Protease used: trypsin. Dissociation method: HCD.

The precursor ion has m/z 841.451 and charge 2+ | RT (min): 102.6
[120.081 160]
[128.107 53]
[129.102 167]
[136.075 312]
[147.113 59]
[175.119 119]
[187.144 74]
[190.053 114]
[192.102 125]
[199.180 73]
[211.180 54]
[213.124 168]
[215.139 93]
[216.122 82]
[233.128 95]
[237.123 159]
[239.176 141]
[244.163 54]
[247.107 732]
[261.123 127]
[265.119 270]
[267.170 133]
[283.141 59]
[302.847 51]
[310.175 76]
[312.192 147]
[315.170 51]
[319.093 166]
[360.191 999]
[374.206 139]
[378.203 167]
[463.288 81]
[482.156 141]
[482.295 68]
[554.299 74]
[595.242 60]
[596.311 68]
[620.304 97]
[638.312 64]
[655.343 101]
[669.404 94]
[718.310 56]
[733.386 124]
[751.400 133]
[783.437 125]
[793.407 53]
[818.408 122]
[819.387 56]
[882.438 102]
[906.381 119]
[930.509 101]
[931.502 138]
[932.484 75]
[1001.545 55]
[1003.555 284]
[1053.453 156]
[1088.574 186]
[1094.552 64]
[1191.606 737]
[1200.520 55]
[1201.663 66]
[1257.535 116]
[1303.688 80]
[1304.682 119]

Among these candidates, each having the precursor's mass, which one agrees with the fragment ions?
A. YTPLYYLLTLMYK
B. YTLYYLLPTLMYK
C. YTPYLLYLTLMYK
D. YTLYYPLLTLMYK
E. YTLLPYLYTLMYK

YTLLPYLYTLMYK (E). Totals of matched b and y ions: 6 for A, 8 for B, 8 for C, 7 for D and 13 for E.

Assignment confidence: 99%
Fragment annotation: 360.19 -> b3-H2O, 1191.61 -> y9, 247.11 -> b2-H2O, 136.08 -> immonium Y, 265.12 -> b2, 129.10 -> y1-H2O, 378.20 -> b3, 237.12 -> a2, 374.21 -> internal LPY, 931.50 -> y7, 751.40 -> b6, 261.12 -> internal PY, 733.39 -> b6-H2O, 818.41 -> y6, 1304.68 -> y10, 655.34 -> y5, 233.13 -> internal PY-CO, 215.14 -> internal TL, 310.18 -> y2, 187.14 -> internal TL-CO, 554.30 -> y4, 596.31 -> y9^2+, 638.31 -> y5-NH3, 1094.55 -> y8, 147.11 -> y1